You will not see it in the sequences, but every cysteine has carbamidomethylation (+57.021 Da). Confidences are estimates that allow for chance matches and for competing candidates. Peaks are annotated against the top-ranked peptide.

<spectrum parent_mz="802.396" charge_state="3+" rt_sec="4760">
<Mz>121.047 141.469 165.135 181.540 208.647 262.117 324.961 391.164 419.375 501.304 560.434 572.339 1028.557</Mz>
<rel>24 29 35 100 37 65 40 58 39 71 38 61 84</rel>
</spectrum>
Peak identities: 501.304: y5+, 572.339: y6+ +A, 1028.557: y10+, 262.117: b2+ +NF, 391.164: b3+ +E
Top candidate: NFEVMDLVDVNTPDLMAPVSAK
Match confidence: low

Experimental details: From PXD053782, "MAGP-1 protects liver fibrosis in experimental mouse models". Origin (species): Mus musculus. Sample details: material: liver extracellular matrix scaffold; genotype: wild type (Mfap2+/+ littermate); treatment: carbon tetrachloride (CCl4) injection; time: 8 weeks of CCl4; extract: decellularized insoluble matrix, in-solution digest. The protease here was trypsin. Mass spectrometer LTQ Orbitrap Elite, fragmentation HCD.